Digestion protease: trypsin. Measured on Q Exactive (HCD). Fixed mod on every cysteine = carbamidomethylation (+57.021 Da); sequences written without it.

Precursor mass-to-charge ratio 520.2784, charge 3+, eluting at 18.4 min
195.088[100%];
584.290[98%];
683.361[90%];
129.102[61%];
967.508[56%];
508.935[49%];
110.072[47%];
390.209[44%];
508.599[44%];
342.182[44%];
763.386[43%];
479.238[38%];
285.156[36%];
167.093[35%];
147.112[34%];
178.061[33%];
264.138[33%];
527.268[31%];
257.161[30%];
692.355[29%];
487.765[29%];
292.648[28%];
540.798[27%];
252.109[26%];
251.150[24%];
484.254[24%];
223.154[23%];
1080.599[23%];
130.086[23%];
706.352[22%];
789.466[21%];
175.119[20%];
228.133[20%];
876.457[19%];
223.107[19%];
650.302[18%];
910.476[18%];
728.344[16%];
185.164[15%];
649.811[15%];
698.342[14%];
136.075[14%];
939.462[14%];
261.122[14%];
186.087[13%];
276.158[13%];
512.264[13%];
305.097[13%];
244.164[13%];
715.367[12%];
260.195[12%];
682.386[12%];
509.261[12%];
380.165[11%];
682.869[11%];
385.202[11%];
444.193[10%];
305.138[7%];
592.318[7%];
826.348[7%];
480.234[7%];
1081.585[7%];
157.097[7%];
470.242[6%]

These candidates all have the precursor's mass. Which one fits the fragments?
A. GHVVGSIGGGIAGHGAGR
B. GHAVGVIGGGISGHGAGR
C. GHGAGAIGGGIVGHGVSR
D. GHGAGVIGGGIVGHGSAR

D, peptide GHGAGVIGGGIVGHGSAR. Number of matched b and y ions: 3 for A, 3 for B, 5 for C and 22 for D.

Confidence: 99%
Interpreted peaks: [(110.072, "immonium H"), (129.102, "internal GV-CO"), (157.097, "internal GV"), (167.093, "a2"), (175.119, "y1"), (186.087, "internal GAG"), (195.088, "b2"), (228.133, "internal AGV"), (252.109, "b3"), (264.138, "y5 2+"), (285.156, "internal GAGV"), (292.648, "y6 2+"), (305.138, "b4-H2O"), (342.182, "y7 2+"), (380.165, "b5"), (390.209, "y4"), (479.238, "b6"), (484.254, "y11 2+"), (509.261, "y5-H2O"), (527.268, "y5"), (540.798, "y12 2+"), (584.290, "y6"), (592.318, "b7"), (682.869, "y16 2+"), (683.361, "y7"), (706.352, "b9"), (763.386, "b10"), (876.457, "b11"), (910.476, "y10"), (967.508, "y11"), (1080.599, "y12")]